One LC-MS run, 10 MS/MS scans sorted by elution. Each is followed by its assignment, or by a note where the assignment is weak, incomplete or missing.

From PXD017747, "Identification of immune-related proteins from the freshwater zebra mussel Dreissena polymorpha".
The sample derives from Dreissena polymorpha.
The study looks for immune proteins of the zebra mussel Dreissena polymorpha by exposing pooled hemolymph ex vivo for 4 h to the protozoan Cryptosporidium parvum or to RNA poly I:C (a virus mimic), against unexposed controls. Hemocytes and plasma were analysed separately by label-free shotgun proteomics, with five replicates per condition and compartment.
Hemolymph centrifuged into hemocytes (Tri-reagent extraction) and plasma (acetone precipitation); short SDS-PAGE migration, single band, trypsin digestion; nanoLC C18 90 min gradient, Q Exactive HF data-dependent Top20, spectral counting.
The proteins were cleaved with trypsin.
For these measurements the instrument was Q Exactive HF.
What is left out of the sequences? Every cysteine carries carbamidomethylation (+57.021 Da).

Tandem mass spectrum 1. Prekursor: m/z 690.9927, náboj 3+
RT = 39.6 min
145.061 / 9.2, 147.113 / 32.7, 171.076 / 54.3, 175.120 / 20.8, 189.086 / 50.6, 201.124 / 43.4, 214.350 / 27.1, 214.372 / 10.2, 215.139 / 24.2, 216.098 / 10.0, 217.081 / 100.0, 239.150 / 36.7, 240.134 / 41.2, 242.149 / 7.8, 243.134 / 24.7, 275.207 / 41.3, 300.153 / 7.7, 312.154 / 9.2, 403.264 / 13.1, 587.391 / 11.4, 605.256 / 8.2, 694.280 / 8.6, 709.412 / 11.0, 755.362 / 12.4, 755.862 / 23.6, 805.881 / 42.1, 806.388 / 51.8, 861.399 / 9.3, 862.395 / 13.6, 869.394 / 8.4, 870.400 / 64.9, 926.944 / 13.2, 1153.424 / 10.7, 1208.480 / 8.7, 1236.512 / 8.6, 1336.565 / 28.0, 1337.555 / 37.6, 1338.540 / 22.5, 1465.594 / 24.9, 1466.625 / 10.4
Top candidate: TDIETNCDDRFDALQKK at M+2
Posterior probability: 0.99
Calculated mass: 2067.9531 Da | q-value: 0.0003 | Order taken from the database: T1-D2, N6-D12, A13-L14
Marked peaks:
145.061 / 9.2 <unknown>, 147.113 / 32.7 <y1>, 171.076 / 54.3 <unknown>, 175.120 / 20.8 <unknown>, 189.086 / 50.6 <a2>, 201.124 / 43.4 <unknown>, 214.350 / 27.1 <unknown>, 214.372 / 10.2 <unknown>, 215.139 / 24.2 <IE-CO internal>, 216.098 / 10.0 <TN internal>, 217.081 / 100.0 <b2>, 239.150 / 36.7 <unknown>, 240.134 / 41.2 <unknown>, 242.149 / 7.8 <LQ internal>, 243.134 / 24.7 <IE internal>, 275.207 / 41.3 <y2>, 300.153 / 7.7 <DAL internal>, 312.154 / 9.2 <b3-H2O>, 403.264 / 13.1 <y3>, 587.391 / 11.4 <y5>, 605.256 / 8.2 <unknown>, 694.280 / 8.6 <unknown>, 709.412 / 11.0 <unknown>, 755.362 / 12.4 <y12^2+>, 755.862 / 23.6 <y12^2+ isotope>, 805.881 / 42.1 <y13^2+>, 806.388 / 51.8 <y13^2+ isotope>, 861.399 / 9.3 <y14-H2O^2+>, 862.395 / 13.6 <unknown>, 869.394 / 8.4 <unknown>, 870.400 / 64.9 <y14^2+>, 926.944 / 13.2 <y15^2+>, 1153.424 / 10.7 <unknown>, 1208.480 / 8.7 <unknown>, 1236.512 / 8.6 <unknown>, 1336.565 / 28.0 <unknown>, 1337.555 / 37.6 <unknown>, 1338.540 / 22.5 <unknown>, 1465.594 / 24.9 <unknown>, 1466.625 / 10.4 <unknown>

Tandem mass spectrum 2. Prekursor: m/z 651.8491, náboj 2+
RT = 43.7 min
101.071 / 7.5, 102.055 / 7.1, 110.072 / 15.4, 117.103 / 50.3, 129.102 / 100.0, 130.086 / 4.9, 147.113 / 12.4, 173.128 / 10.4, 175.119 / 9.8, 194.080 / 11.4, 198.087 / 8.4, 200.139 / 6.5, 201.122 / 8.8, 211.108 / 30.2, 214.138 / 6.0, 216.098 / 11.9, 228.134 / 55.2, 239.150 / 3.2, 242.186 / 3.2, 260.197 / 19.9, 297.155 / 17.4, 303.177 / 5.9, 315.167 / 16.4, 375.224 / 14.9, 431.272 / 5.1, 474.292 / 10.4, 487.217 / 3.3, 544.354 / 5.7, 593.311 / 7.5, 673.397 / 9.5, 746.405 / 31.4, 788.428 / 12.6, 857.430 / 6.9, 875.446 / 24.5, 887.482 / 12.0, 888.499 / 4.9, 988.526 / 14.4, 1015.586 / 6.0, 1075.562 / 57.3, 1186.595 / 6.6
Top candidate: no reliable match

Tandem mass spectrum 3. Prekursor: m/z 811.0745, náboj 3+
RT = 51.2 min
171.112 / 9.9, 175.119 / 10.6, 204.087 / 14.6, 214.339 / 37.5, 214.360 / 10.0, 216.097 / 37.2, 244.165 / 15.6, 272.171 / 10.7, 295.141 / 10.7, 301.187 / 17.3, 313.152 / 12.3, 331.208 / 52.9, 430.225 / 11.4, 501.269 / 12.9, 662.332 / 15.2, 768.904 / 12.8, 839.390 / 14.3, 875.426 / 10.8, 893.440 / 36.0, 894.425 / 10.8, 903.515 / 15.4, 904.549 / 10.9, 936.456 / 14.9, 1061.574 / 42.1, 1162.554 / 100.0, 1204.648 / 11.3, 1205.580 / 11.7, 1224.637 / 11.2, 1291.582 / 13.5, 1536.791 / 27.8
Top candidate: KSDAVSFGTPSQYSALKEGESIK at M+2
Posterior probability: 0.90
Calculated mass: 2428.2122 Da | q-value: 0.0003 | Order taken from the database: K1-V5, S6-T9, P10-Q12, S14-A15, L16-K17, E18-K23
Marked peaks:
171.112 / 9.9 <unknown>, 175.119 / 10.6 <unknown>, 204.087 / 14.6 <unknown>, 214.339 / 37.5 <unknown>, 214.360 / 10.0 <unknown>, 216.097 / 37.2 <unknown>, 244.165 / 15.6 <unknown>, 272.171 / 10.7 <unknown>, 295.141 / 10.7 <unknown>, 301.187 / 17.3 <unknown>, 313.152 / 12.3 <b3-H2O>, 331.208 / 52.9 <unknown>, 430.225 / 11.4 <unknown>, 501.269 / 12.9 <b5>, 662.332 / 15.2 <y6>, 768.904 / 12.8 <y14^2+>, 839.390 / 14.3 <unknown>, 875.426 / 10.8 <b9-H2O>, 893.440 / 36.0 <b9>, 894.425 / 10.8 <unknown>, 903.515 / 15.4 <y8>, 904.549 / 10.9 <unknown>, 936.456 / 14.9 <unknown>, 1061.574 / 42.1 <y10>, 1162.554 / 100.0 <unknown>, 1204.648 / 11.3 <unknown>, 1205.580 / 11.7 <b12>, 1224.637 / 11.2 <y11>, 1291.582 / 13.5 <unknown>, 1536.791 / 27.8 <y14>

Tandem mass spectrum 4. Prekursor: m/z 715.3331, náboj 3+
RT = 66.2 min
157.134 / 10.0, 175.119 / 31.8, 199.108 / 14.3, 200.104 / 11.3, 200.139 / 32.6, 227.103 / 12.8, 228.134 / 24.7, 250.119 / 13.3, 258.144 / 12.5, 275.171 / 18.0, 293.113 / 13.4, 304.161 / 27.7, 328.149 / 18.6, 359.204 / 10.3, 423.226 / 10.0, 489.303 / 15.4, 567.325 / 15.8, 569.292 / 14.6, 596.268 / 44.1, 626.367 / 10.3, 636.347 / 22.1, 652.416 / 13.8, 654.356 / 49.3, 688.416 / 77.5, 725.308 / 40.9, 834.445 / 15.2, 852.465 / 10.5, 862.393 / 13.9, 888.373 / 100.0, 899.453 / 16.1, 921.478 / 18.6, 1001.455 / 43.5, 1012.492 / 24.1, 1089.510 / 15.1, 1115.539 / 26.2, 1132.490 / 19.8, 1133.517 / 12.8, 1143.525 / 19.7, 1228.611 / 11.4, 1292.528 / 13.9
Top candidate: AREPLSPTCMLYEYEER
Posterior probability: 0.99
Calculated mass: 2142.9714 Da | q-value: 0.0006 | Termini: one end was not made by the enzyme | Order taken from the database: A1-L5, P7-T8, Y14-E15
Marked peaks:
157.134 / 10.0 <unknown>, 175.119 / 31.8 <y1>, 199.108 / 14.3 <PT internal>, 200.104 / 11.3 <unknown>, 200.139 / 32.6 <unknown>, 227.103 / 12.8 <EP internal>, 228.134 / 24.7 <unknown>, 250.119 / 13.3 <unknown>, 258.144 / 12.5 <unknown>, 275.171 / 18.0 <unknown>, 293.113 / 13.4 <YE internal>, 304.161 / 27.7 <y2>, 328.149 / 18.6 <unknown>, 359.204 / 10.3 <unknown>, 423.226 / 10.0 <unknown>, 489.303 / 15.4 <unknown>, 567.325 / 15.8 <b5>, 569.292 / 14.6 <unknown>, 596.268 / 44.1 <y4>, 626.367 / 10.3 <unknown>, 636.347 / 22.1 <b6-H2O>, 652.416 / 13.8 <unknown>, 654.356 / 49.3 <b6>, 688.416 / 77.5 <unknown>, 725.308 / 40.9 <y5>, 834.445 / 15.2 <b8-H2O>, 852.465 / 10.5 <b8>, 862.393 / 13.9 <unknown>, 888.373 / 100.0 <y6>, 899.453 / 16.1 <unknown>, 921.478 / 18.6 <unknown>, 1001.455 / 43.5 <y7>, 1012.492 / 24.1 <b9>, 1089.510 / 15.1 <unknown>, 1115.539 / 26.2 <a10>, 1132.490 / 19.8 <y8>, 1133.517 / 12.8 <unknown>, 1143.525 / 19.7 <b10>, 1228.611 / 11.4 <unknown>, 1292.528 / 13.9 <y9>

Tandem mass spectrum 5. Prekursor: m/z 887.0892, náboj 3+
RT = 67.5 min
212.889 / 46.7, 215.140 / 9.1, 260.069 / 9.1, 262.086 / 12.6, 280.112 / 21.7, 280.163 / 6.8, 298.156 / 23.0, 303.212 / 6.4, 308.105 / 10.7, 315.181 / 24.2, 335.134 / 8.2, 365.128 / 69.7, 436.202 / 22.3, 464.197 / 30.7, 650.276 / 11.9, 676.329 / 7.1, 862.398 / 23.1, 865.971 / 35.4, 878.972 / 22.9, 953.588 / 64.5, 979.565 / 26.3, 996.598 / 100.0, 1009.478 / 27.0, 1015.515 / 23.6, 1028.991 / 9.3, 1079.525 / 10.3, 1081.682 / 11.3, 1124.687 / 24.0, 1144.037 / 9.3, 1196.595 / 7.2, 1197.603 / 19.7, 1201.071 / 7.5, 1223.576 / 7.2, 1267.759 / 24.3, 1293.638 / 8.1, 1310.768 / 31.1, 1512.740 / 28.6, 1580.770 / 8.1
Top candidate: NGYENSDGKISSLGNIFWDEEKR at M+1
Posterior probability: 0.90
Calculated mass: 2657.2358 Da | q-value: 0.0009 | Order taken from the database: N1-Y3, E4-I10, S11-L13, G14-I16, D19-E21, K22-R23
Marked peaks:
212.889 / 46.7 <unknown>, 215.140 / 9.1 <unknown>, 260.069 / 9.1 <unknown>, 262.086 / 12.6 <unknown>, 280.112 / 21.7 <unknown>, 280.163 / 6.8 <unknown>, 298.156 / 23.0 <unknown>, 303.212 / 6.4 <y2>, 308.105 / 10.7 <unknown>, 315.181 / 24.2 <unknown>, 335.134 / 8.2 <b3>, 365.128 / 69.7 <unknown>, 436.202 / 22.3 <unknown>, 464.197 / 30.7 <unknown>, 650.276 / 11.9 <unknown>, 676.329 / 7.1 <y5>, 862.398 / 23.1 <y6>, 865.971 / 35.4 <unknown>, 878.972 / 22.9 <unknown>, 953.588 / 64.5 <unknown>, 979.565 / 26.3 <unknown>, 996.598 / 100.0 <unknown>, 1009.478 / 27.0 <y7>, 1015.515 / 23.6 <unknown>, 1028.991 / 9.3 <unknown>, 1079.525 / 10.3 <unknown>, 1081.682 / 11.3 <unknown>, 1124.687 / 24.0 <unknown>, 1144.037 / 9.3 <unknown>, 1196.595 / 7.2 <unknown>, 1197.603 / 19.7 <unknown>, 1201.071 / 7.5 <unknown>, 1223.576 / 7.2 <unknown>, 1267.759 / 24.3 <unknown>, 1293.638 / 8.1 <y10>, 1310.768 / 31.1 <unknown>, 1512.740 / 28.6 <unknown>, 1580.770 / 8.1 <y13>

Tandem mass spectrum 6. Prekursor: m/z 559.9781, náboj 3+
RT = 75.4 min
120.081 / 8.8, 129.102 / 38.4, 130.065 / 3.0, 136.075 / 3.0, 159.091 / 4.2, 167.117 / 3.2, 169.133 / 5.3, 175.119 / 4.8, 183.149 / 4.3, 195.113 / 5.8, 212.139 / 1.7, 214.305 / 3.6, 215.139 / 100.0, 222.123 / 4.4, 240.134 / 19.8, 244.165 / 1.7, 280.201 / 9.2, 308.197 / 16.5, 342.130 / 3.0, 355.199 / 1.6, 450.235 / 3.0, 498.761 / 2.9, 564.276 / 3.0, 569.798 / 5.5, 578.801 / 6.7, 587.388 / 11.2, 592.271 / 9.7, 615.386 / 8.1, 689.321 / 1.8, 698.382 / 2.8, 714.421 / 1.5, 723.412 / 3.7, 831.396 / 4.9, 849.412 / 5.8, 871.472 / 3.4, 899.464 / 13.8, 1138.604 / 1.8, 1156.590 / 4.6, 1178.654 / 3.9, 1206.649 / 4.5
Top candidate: EKPDELHPPLPPLPV
Posterior probability: 0.80
Marked peaks:
120.081 / 8.8 <unknown>, 129.102 / 38.4 <unknown>, 130.065 / 3.0 <unknown>, 136.075 / 3.0 <unknown>, 159.091 / 4.2 <unknown>, 167.117 / 3.2 <PP-CO internal>, 169.133 / 5.3 <unknown>, 175.119 / 4.8 <unknown>, 183.149 / 4.3 <unknown>, 195.113 / 5.8 <PP internal>, 212.139 / 1.7 <unknown>, 214.305 / 3.6 <unknown>, 215.139 / 100.0 <y2>, 222.123 / 4.4 <unknown>, 240.134 / 19.8 <b2-H2O>, 244.165 / 1.7 <unknown>, 280.201 / 9.2 <unknown>, 308.197 / 16.5 <PPL internal>, 342.130 / 3.0 <PDE internal>, 355.199 / 1.6 <b3>, 450.235 / 3.0 <unknown>, 498.761 / 2.9 <unknown>, 564.276 / 3.0 <unknown>, 569.798 / 5.5 <b10-H2O^2+>, 578.801 / 6.7 <b10^2+>, 587.388 / 11.2 <unknown>, 592.271 / 9.7 <PDELH internal>, 615.386 / 8.1 <PPLPPL internal>, 689.321 / 1.8 <PDELHP internal>, 698.382 / 2.8 <unknown>, 714.421 / 1.5 <unknown>, 723.412 / 3.7 <unknown>, 831.396 / 4.9 <b7-H2O>, 849.412 / 5.8 <b7>, 871.472 / 3.4 <unknown>, 899.464 / 13.8 <unknown>, 1138.604 / 1.8 <b10-H2O>, 1156.590 / 4.6 <b10>, 1178.654 / 3.9 <unknown>, 1206.649 / 4.5 <unknown>

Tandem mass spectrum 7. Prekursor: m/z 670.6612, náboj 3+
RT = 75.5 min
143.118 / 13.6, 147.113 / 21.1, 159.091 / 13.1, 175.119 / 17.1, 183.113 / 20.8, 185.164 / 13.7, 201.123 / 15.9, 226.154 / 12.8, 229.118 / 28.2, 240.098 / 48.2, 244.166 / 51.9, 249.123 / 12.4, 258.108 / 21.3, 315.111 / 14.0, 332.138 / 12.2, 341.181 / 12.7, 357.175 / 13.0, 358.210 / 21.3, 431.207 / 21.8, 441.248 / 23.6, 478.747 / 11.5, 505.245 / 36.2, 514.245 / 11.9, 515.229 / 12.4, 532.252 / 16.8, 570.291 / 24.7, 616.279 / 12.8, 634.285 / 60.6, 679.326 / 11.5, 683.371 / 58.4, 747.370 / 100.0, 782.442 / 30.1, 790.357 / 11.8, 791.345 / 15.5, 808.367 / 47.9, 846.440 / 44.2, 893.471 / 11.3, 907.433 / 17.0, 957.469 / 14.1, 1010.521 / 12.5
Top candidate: (carb)-KCVTFEVEQVIEM(ox)NPK
Posterior probability: 0.80
Other contenders: K(carb)CVTFEVEQVIEM(ox)NPK (confidence 0.10)
Marked peaks for the leading candidate:
143.118 / 13.6 <unknown>, 147.113 / 21.1 <y1>, 159.091 / 13.1 <unknown>, 175.119 / 17.1 <unknown>, 183.113 / 20.8 <VT-H2O internal>, 185.164 / 13.7 <unknown>, 201.123 / 15.9 <VT internal>, 226.154 / 12.8 <y2-H2O>, 229.118 / 28.2 <EV internal>, 240.098 / 48.2 <EQ-H2O internal>, 244.166 / 51.9 <y2>, 249.123 / 12.4 <TF internal>, 258.108 / 21.3 <EQ internal>, 315.111 / 14.0 <b2-NH3>, 332.138 / 12.2 <b2>, 341.181 / 12.7 <y3-NH3>, 357.175 / 13.0 <VEQ internal>, 358.210 / 21.3 <y3>, 431.207 / 21.8 <b3>, 441.248 / 23.6 <y4-CH4SO>, 478.747 / 11.5 <y8-H2O^2+>, 505.245 / 36.2 <y4>, 514.245 / 11.9 <b4-H2O>, 515.229 / 12.4 <b4-NH3>, 532.252 / 16.8 <b4>, 570.291 / 24.7 <y5-CH4SO>, 616.279 / 12.8 <y5-H2O>, 634.285 / 60.6 <y5>, 679.326 / 11.5 <b5>, 683.371 / 58.4 <y6-CH4SO>, 747.370 / 100.0 <y6>, 782.442 / 30.1 <y7-CH4SO>, 790.357 / 11.8 <b6-H2O>, 791.345 / 15.5 <b6-NH3>, 808.367 / 47.9 <b6>, 846.440 / 44.2 <y7>, 893.471 / 11.3 <unknown>, 907.433 / 17.0 <b7>, 957.469 / 14.1 <y8-NH3>, 1010.521 / 12.5 <unknown>

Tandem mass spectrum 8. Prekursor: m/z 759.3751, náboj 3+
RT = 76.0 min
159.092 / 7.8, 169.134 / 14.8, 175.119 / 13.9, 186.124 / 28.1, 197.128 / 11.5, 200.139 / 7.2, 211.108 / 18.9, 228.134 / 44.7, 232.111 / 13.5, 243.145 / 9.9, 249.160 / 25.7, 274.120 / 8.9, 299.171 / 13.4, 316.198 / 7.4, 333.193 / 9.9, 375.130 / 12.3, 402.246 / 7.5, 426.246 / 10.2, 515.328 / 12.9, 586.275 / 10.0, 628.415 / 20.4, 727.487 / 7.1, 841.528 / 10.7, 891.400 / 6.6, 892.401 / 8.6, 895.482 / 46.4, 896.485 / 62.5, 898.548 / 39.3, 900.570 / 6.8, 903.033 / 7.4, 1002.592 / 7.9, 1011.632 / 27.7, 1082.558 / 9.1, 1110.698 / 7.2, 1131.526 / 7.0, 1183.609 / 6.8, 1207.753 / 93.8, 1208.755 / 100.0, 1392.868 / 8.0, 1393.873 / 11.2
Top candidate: YLCVDVANGYSEHFVQFVK at M+1
Posterior probability: 0.35
Other contenders: YLCVDVAN(deam)GYSEHFVQFVK (confidence 0.05)
Marked peaks for the leading candidate:
159.092 / 7.8 <unknown>, 169.134 / 14.8 <unknown>, 175.119 / 13.9 <unknown>, 186.124 / 28.1 <unknown>, 197.128 / 11.5 <y3^2+>, 200.139 / 7.2 <unknown>, 211.108 / 18.9 <unknown>, 228.134 / 44.7 <unknown>, 232.111 / 13.5 <unknown>, 243.145 / 9.9 <unknown>, 249.160 / 25.7 <a2>, 274.120 / 8.9 <unknown>, 299.171 / 13.4 <unknown>, 316.198 / 7.4 <unknown>, 333.193 / 9.9 <unknown>, 375.130 / 12.3 <unknown>, 402.246 / 7.5 <unknown>, 426.246 / 10.2 <unknown>, 515.328 / 12.9 <unknown>, 586.275 / 10.0 <unknown>, 628.415 / 20.4 <unknown>, 727.487 / 7.1 <unknown>, 841.528 / 10.7 <unknown>, 891.400 / 6.6 <unknown>, 892.401 / 8.6 <unknown>, 895.482 / 46.4 <unknown>, 896.485 / 62.5 <unknown>, 898.548 / 39.3 <unknown>, 900.570 / 6.8 <unknown>, 903.033 / 7.4 <unknown>, 1002.592 / 7.9 <unknown>, 1011.632 / 27.7 <unknown>, 1082.558 / 9.1 <unknown>, 1110.698 / 7.2 <unknown>, 1131.526 / 7.0 <unknown>, 1183.609 / 6.8 <unknown>, 1207.753 / 93.8 <unknown>, 1208.755 / 100.0 <unknown>, 1392.868 / 8.0 <unknown>, 1393.873 / 11.2 <unknown>

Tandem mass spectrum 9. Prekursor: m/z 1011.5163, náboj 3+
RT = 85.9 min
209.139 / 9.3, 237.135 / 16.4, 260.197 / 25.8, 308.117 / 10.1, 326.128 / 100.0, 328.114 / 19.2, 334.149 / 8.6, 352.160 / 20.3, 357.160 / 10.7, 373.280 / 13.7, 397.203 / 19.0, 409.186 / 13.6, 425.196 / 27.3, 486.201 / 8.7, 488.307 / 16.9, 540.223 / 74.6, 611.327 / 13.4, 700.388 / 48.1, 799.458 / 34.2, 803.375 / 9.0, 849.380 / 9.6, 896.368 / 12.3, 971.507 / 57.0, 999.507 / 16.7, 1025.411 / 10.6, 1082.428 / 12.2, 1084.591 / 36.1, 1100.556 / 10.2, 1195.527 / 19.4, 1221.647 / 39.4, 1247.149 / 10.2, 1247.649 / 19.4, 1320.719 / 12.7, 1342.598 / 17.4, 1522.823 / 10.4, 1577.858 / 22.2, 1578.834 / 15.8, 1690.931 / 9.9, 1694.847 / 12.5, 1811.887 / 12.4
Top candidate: MGHVDPMQEGLFIGSLVHIGDVPDDILK
Posterior probability: 0.75
Marked peaks:
209.139 / 9.3 <HV-CO internal>, 237.135 / 16.4 <HV internal>, 260.197 / 25.8 <y2>, 308.117 / 10.1 <b3-H2O>, 326.128 / 100.0 <b3>, 328.114 / 19.2 <PDD internal>, 334.149 / 8.6 <unknown>, 352.160 / 20.3 <HVD internal>, 357.160 / 10.7 <PMQ internal>, 373.280 / 13.7 <y3>, 397.203 / 19.0 <a4>, 409.186 / 13.6 <GHVD internal>, 425.196 / 27.3 <b4>, 486.201 / 8.7 <PMQE internal>, 488.307 / 16.9 <y4>, 540.223 / 74.6 <b5>, 611.327 / 13.4 <y11^2+>, 700.388 / 48.1 <y6>, 799.458 / 34.2 <y7>, 803.375 / 9.0 <unknown>, 849.380 / 9.6 <unknown>, 896.368 / 12.3 <b8>, 971.507 / 57.0 <y9>, 999.507 / 16.7 <unknown>, 1025.411 / 10.6 <b9>, 1082.428 / 12.2 <b10>, 1084.591 / 36.1 <y10>, 1100.556 / 10.2 <unknown>, 1195.527 / 19.4 <b11>, 1221.647 / 39.4 <y11>, 1247.149 / 10.2 <y23^2+>, 1247.649 / 19.4 <y23^2+ isotope>, 1320.719 / 12.7 <y12>, 1342.598 / 17.4 <b12>, 1522.823 / 10.4 <unknown>, 1577.858 / 22.2 <y15>, 1578.834 / 15.8 <unknown>, 1690.931 / 9.9 <y16>, 1694.847 / 12.5 <unknown>, 1811.887 / 12.4 <b17>

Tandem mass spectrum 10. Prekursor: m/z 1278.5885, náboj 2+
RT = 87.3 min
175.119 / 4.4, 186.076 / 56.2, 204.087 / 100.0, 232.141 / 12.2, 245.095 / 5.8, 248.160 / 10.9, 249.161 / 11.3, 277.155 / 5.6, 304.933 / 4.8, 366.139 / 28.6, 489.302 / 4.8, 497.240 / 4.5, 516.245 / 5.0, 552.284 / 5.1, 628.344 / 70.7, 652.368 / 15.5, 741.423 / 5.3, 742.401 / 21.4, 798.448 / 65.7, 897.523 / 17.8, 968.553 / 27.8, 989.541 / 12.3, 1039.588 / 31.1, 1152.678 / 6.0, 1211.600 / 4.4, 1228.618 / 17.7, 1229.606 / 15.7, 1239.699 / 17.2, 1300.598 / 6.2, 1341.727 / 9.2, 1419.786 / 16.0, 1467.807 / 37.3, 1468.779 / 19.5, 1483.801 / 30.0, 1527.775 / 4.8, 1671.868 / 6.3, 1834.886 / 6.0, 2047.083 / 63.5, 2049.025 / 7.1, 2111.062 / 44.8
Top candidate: AGFGDM(ox)NGDFWLGNEYLYQLTK at M+1
Posterior probability: 0.80
Other contenders: AGFGDM(ox)N(deam)GDFWLGNEYLYQLTK (confidence 0.05)
Marked peaks for the leading candidate:
175.119 / 4.4 <unknown>, 186.076 / 56.2 <unknown>, 204.087 / 100.0 <unknown>, 232.141 / 12.2 <unknown>, 245.095 / 5.8 <unknown>, 248.160 / 10.9 <y2>, 249.161 / 11.3 <unknown>, 277.155 / 5.6 <unknown>, 304.933 / 4.8 <unknown>, 366.139 / 28.6 <unknown>, 489.302 / 4.8 <y4>, 497.240 / 4.5 <unknown>, 516.245 / 5.0 <unknown>, 552.284 / 5.1 <unknown>, 628.344 / 70.7 <unknown>, 652.368 / 15.5 <y5>, 741.423 / 5.3 <unknown>, 742.401 / 21.4 <unknown>, 798.448 / 65.7 <unknown>, 897.523 / 17.8 <unknown>, 968.553 / 27.8 <unknown>, 989.541 / 12.3 <unknown>, 1039.588 / 31.1 <unknown>, 1152.678 / 6.0 <unknown>, 1211.600 / 4.4 <y10-NH3>, 1228.618 / 17.7 <y10>, 1229.606 / 15.7 <unknown>, 1239.699 / 17.2 <unknown>, 1300.598 / 6.2 <unknown>, 1341.727 / 9.2 <unknown>, 1419.786 / 16.0 <unknown>, 1467.807 / 37.3 <unknown>, 1468.779 / 19.5 <unknown>, 1483.801 / 30.0 <unknown>, 1527.775 / 4.8 <y12>, 1671.868 / 6.3 <unknown>, 1834.886 / 6.0 <unknown>, 2047.083 / 63.5 <unknown>, 2049.025 / 7.1 <unknown>, 2111.062 / 44.8 <unknown>